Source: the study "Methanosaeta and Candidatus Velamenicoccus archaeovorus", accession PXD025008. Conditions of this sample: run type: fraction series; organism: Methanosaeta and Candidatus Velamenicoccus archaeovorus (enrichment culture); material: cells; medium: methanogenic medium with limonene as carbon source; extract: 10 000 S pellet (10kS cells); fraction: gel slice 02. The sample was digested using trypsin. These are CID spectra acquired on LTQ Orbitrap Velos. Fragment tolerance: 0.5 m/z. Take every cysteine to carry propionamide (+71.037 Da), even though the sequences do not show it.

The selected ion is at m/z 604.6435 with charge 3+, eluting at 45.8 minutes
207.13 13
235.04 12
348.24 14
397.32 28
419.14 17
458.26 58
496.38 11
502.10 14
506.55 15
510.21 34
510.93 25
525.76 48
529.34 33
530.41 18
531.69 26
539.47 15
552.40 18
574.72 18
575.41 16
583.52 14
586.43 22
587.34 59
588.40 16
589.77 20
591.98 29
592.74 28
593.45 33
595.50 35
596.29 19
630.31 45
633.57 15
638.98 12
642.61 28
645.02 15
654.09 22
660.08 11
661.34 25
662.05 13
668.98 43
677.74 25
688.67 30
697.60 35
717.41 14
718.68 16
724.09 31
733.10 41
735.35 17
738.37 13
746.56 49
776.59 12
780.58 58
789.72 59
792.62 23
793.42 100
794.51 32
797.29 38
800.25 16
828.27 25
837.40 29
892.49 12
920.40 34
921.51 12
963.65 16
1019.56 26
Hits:
  SFLASSAAGQVYTAPVDK (prob. 0.99)
PTMs: none
Calculated monoisotopic mass: 1810.9101 Da
Error: -0.8 ppm
Explained intensity: 48%
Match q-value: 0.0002
Precursor neutral mass: 1810.909 Da
Fragment ions: y(7) at 793.42, y(16)²⁺ at 789.72, y(4) at 458.26, y(6) at 630.31, b(14)-H2O²⁺ at 668.98, y(15)²⁺ at 733.10, y(14)²⁺ at 697.60, b(10) at 920.40, b(11)²⁺ at 510.21, y(5) at 529.34, y(7) 13C at 794.51, b(12)²⁺ at 591.98, b(13)²⁺ at 642.61, b(11) at 1019.56, b(14)²⁺ at 677.74, y(9)²⁺ at 510.93, y(13)²⁺ at 654.09, y(11)²⁺ at 574.72, b(4) at 419.14, b(8) at 735.35, y(10)²⁺ at 539.47, b(3) at 348.24, b(15)-H2O²⁺ or b(8)-H2O at 717.41, a(2) at 207.13, y(8) at 892.49, b(2) at 235.04, b(10) 13C at 921.51